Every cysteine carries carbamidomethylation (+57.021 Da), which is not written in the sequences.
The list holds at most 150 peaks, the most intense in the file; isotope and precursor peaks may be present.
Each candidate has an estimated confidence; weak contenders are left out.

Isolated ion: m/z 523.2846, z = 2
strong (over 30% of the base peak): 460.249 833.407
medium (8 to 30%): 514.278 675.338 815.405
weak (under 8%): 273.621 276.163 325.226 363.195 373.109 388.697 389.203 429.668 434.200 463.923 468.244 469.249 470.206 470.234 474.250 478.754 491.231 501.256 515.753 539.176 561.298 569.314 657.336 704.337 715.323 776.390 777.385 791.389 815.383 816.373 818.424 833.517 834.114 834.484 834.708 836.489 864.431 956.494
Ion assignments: y2 at 276.16, y3 at 363.20, y7^2+ at 388.70, y4 at 460.25, b5-17 at 468.24, precursor-18^2+ at 514.28, y5 at 561.30, y6-18 at 657.34, y6 at 675.34, y7 at 776.39, y8-18 at 815.41, y8-17 at 816.37, y8 at 833.41
Best hit: VIGTNTPSTR
Estimated confidence: 99%
Modified residues: none
Precursor mass error: -1.6 ppm
Intensity explained: 65%
Bond coverage: 7 of 9
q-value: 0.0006
Observed mass: 1044.555 Da

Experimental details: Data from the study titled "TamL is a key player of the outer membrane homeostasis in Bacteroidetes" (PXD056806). The sample derives from Flavobacterium johnsoniae. Recorded for this sample: medium: CYE medium. Proteolysis was carried out with trypsin. Mass spectrometer: timsTOF Pro.